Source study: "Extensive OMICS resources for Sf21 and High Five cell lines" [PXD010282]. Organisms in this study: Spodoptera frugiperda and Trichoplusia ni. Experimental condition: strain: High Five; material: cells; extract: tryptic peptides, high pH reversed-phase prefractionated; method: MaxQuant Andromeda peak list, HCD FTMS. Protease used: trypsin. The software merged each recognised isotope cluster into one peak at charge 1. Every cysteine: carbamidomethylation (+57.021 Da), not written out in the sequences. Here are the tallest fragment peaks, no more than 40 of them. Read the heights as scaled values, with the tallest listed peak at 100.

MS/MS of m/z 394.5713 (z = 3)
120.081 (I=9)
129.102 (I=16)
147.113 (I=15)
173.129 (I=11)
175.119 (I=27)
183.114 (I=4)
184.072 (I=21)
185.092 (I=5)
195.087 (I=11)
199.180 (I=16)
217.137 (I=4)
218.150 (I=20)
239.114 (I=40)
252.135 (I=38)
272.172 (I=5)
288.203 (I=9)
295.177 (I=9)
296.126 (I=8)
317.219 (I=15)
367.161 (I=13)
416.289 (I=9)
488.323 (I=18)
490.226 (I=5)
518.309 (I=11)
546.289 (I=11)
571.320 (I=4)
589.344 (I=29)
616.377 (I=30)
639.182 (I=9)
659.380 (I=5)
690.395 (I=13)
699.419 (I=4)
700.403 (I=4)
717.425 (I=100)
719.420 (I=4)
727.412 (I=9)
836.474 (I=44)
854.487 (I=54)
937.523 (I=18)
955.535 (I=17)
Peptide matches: {"ILTHTQSLIR": 0.99}
Mods: none
Calculated mass: 1180.6928 Da
Error: -0.6 ppm
Share of listed intensity explained: 55%
Backbone bonds with an ion: 7 of 9
Observed mass: 1180.692 Da
Order taken from the database: S7-L8
Fragment annotation:
mz,ion
175.119,y1
199.180,a2
239.114,internal-TH
288.203,y2
488.323,y4
616.377,y5
699.419,y6-H2O
700.403,y6-NH3
717.425,y6
836.474,y7-H2O
854.487,y7
937.523,y8-H2O
955.535,y8